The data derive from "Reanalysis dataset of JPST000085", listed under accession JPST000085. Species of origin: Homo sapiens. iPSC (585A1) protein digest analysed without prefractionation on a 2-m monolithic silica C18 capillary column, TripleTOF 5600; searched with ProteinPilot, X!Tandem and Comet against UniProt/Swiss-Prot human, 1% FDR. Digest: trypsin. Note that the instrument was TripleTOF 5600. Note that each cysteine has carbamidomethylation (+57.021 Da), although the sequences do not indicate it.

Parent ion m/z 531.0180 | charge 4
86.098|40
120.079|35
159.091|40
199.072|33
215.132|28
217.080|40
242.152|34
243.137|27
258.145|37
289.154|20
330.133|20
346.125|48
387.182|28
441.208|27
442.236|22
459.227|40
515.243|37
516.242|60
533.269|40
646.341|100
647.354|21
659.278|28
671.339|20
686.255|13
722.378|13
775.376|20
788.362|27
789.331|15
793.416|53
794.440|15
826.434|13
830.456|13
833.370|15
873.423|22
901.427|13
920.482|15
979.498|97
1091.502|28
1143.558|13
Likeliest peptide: DTELAEELLQWFLQEEK, 90%
Monoisotopic mass: 2120.0314 Da; Mass error: +5.4 ppm; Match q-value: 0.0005; Measured neutral mass: 2120.043 Da; Stretches of unproven order: D1-T2, L4-E6, E7-L8, L9-Q10, L13-K17
Assignments:
646.341,y5
979.498,y7
793.416,y6
346.125,b3
86.098,imm(L/I)
159.091,imm(W)
217.080,b2
258.145,y2-H2O
515.243,y4-H2O
120.079,imm(F)
242.152,LQ internal
199.072,b2-H2O
659.278,b6
387.182,y3-H2O
873.423,a8
330.133,AEE internal
901.427,b8